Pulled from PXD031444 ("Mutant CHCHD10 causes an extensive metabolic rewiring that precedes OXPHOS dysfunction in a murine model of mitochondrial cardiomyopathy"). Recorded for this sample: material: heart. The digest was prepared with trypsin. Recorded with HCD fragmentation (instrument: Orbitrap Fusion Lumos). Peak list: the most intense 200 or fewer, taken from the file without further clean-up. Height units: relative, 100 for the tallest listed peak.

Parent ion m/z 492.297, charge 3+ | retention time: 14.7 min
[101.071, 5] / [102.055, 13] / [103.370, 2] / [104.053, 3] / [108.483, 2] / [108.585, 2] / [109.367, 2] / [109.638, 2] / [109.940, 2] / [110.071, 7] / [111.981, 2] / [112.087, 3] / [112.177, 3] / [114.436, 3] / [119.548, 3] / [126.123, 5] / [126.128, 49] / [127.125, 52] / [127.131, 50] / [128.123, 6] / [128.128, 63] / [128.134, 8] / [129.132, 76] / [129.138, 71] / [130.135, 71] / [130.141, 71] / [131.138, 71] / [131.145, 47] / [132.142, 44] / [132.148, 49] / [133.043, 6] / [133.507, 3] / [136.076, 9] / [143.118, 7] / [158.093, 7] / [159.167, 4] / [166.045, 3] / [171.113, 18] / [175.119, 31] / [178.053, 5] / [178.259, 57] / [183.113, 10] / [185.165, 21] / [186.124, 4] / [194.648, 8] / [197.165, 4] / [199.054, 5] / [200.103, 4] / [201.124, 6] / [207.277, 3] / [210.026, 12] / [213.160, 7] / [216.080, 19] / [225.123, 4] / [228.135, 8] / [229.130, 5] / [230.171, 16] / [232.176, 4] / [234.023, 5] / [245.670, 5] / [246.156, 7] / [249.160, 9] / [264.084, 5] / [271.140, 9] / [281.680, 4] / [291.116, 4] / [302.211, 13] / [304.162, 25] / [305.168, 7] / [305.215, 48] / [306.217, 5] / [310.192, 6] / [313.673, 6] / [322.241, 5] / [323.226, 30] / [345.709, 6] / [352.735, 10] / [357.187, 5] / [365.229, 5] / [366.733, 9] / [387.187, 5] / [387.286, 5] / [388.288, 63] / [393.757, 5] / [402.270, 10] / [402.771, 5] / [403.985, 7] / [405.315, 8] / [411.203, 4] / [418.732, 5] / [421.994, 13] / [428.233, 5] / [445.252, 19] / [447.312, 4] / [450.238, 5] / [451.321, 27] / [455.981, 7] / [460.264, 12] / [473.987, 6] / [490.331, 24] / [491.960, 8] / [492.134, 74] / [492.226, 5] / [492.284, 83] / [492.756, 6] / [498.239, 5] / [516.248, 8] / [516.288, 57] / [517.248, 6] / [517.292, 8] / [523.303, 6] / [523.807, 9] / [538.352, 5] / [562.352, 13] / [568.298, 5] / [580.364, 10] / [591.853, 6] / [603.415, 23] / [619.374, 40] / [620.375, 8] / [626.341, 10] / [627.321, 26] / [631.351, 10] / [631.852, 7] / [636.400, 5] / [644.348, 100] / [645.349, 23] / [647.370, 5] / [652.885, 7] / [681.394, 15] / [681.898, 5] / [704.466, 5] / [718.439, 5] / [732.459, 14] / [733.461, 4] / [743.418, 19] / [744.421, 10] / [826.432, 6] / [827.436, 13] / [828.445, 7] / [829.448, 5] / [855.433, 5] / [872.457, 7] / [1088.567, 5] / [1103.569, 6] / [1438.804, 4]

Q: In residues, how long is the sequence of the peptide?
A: Number of residues: 11.

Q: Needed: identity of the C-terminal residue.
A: The residue is arginine (R).

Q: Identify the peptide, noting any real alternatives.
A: LGK(tmtpro)EVQAAQAR
How sure: 99%
Other possibilities: none found

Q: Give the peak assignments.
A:
644.348: y6
129.132: reporter
130.135: reporter
129.138: reporter
131.138: reporter
130.141: reporter
128.128: reporter
516.288: y5
127.125: reporter
127.131: reporter
132.148: reporter
126.128: reporter
305.215: tag ion
131.145: reporter
132.142: reporter
619.374: int. GK(tmtpro)E
175.119: y1
627.321: y6-NH3
603.415: b3
645.349: y6+i
743.418: y7
445.252: y4
171.113: b2
681.394: y10^2
732.459: b4
302.211: b3^2
102.055: E immonium
744.421: y7+i
271.140: int. QAA
366.733: b4^2
620.375: int. GK(tmtpro)E+i
517.292: y5+i
128.134: reporter
143.118: a2
158.093: y1-NH3
246.156: y2
872.457: y8
652.885: y9^2
128.123: reporter
718.439: int. GK(tmtpro)EV
229.130: y2-NH3
101.071: Q immonium
704.466: a4
681.898: y10^2+i
306.217: tag ion+i
357.187: y3-NH3
855.433: y8-NH3
126.123: reporter
733.461: b4+i
112.087: R-NH3 immonium